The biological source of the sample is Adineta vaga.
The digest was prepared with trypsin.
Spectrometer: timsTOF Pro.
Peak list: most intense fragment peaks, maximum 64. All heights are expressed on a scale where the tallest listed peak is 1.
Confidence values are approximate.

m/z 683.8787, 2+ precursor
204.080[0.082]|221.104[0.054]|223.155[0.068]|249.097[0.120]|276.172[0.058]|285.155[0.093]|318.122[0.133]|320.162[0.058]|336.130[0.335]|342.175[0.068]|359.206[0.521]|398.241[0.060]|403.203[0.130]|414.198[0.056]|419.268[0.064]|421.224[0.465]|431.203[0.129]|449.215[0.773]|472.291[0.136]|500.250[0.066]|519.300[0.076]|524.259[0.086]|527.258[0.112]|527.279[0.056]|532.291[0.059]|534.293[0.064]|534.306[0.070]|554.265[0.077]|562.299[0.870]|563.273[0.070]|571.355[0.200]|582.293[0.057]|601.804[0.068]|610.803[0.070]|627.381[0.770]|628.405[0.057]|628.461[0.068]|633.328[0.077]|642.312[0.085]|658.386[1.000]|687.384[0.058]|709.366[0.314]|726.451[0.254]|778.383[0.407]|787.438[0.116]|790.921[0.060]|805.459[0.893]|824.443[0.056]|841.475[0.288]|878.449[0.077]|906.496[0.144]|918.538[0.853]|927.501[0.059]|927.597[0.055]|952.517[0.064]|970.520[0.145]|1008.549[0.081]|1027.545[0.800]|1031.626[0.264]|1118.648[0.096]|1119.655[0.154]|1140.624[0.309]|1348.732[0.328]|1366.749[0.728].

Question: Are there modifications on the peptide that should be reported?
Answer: Yes, the peptide bears cyclisation to pyroglutamate on the N-terminus.

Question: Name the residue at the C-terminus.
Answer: R (arginine).

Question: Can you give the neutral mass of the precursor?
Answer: First m/z − 1.00728, then × 2: 1365.743 Da.

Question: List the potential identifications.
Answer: [Gln->pyro-Glu]-QHSILFSVIPSR
Confidence: high
Lower-ranked matches: none in contention

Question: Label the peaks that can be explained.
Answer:
221.10: a_2+
249.10: b_2+
318.12: b_3-H2O+
336.13: b_3+
342.18: y_3-NH3+
359.21: y_3+
431.20: b_4-H2O+
449.22: b_4+
472.29: y_4+
534.31: a_5+
562.30: b_5+
571.36: y_5+
658.39: y_6+
709.37: b_6+
778.38: b_7-H2O+
787.44: y_7-H2O+
805.46: y_7+
878.45: b_8-NH3+
918.54: y_8+
1008.55: b_9+
1031.63: y_9+
1118.65: y_10+
1366.75: parent+